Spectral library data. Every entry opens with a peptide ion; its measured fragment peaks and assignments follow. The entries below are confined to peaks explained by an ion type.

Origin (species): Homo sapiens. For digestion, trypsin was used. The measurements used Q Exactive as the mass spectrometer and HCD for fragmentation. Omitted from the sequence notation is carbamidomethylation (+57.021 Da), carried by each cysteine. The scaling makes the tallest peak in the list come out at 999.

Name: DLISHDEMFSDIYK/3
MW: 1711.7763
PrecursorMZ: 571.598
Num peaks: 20
120.0805 314 F immonium
129.1018 112 y1-H2O
130.0858 74 y1-NH3
136.0752 268 Y immonium
147.1122 141 y1
201.1227 999 a2
225.0974 191 SH internal
229.1174 145 b2
253.0908 92 HD internal
310.1750 301 y2
340.1244 103 SHD internal
350.1335 69 FSD internal
423.2586 105 y3
469.1662 103 SHDE internal
625.3174 183 y5
642.7798 157 y10^2
686.2937 102 y11^2
772.3857 157 y6
810.3592 146 b7
1147.4905 162 y9
Chance of being right: 99%